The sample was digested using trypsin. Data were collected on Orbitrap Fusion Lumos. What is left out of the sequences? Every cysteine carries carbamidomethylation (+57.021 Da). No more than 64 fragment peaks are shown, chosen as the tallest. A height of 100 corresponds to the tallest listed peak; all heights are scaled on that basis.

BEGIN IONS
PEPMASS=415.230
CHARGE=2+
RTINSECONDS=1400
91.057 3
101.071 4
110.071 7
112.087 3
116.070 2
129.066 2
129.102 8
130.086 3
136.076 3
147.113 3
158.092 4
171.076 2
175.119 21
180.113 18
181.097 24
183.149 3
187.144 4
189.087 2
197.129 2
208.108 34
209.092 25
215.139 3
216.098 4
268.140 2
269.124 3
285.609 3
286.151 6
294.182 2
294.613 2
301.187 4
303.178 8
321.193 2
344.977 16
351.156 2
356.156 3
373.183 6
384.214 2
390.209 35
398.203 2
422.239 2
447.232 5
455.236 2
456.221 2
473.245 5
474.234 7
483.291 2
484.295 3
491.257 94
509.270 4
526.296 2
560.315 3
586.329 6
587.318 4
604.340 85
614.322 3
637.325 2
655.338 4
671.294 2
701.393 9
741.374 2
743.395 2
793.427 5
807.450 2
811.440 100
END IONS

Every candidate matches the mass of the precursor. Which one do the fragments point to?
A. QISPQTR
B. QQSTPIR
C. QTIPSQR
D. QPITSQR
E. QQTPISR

D

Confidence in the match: very strong, 99%
Peak assignments: a1 = 101.07, imm(R-NH3) = 112.09, y1-NH3 = 158.09, TS-H2O internal = 171.08, y1 = 175.12, IT-CO internal = 187.14, TS internal = 189.09, IT-H2O internal = 197.13, b2-H2O = 208.11, b2-NH3 = 209.09, IT internal = 215.14, SQ internal = 216.10, y2-NH3 = 286.15, y2 = 303.18, b3-H2O = 321.19, y3-NH3 = 373.18, y3 = 390.21, b4-H2O = 422.24, y4-H2O = 473.25, y4-NH3 = 474.23, y4 = 491.26, b5-H2O = 509.27, y5-H2O = 586.33, y5-NH3 = 587.32, y5 = 604.34, b6-H2O = 637.33, b6 = 655.34, y6 = 701.39